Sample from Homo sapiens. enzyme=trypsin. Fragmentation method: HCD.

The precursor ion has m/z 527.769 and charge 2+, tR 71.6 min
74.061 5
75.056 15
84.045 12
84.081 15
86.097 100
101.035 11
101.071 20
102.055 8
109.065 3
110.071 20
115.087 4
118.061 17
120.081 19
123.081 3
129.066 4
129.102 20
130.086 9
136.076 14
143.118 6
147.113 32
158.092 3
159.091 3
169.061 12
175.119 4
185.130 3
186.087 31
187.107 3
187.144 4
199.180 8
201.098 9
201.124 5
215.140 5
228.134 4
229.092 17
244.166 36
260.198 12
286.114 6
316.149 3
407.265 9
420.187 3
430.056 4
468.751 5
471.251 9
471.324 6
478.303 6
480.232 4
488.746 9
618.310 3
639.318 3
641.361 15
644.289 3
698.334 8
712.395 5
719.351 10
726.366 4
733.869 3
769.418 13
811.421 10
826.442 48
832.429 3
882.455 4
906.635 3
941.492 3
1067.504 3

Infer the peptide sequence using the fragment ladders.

Neutral mass 1053.523 Da (precursor m/z 527.769, 2+).

Start at 19.018 (water plus a proton) and follow the y series from the C-terminus:
y1 147.113: +128.095 = K
y2 260.198: +113.085 = L/I
y3 407.265: +147.067 = F
y4 478.303: +71.038 = A
y5 641.361: +163.058 = Y
y6 712.395: +71.034 = A
y7 769.418: +57.023 = G
y8 826.442: +57.024 = G
From the end of the y ladder to the whole peptide (MH+): 228.09 = possibly M + P, or N + N

b series read N-terminus first; origin at a proton (1.007):
b1 101.035: +100.028 = G with the terminal +43.01
b2 229.092: +128.057 = Q
b3 286.114: +57.022 = G

The peptide [Carbamyl]-GQGGAYAFLK is the match, with a theoretical mass of 1053.524 Da. The masses do not tell L from I, so that choice is not read from the ladders.

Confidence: 99%
Annotated peaks:
147.113 y1
260.198 y2
407.265 y3
478.303 y4
641.361 y5
712.395 y6
769.418 y7
826.442 y8
101.035 b1
229.092 b2
286.114 b3
129.102 y1-H2O
130.086 y1-NH3
201.098 a2
129.066 internal GA
158.092 internal QG-CO
186.087 internal QG
84.045 Q-NH3 immonium
84.081 K-NH3 immonium
86.097 L/I immonium
101.071 Q immonium
120.081 F immonium
136.076 Y immonium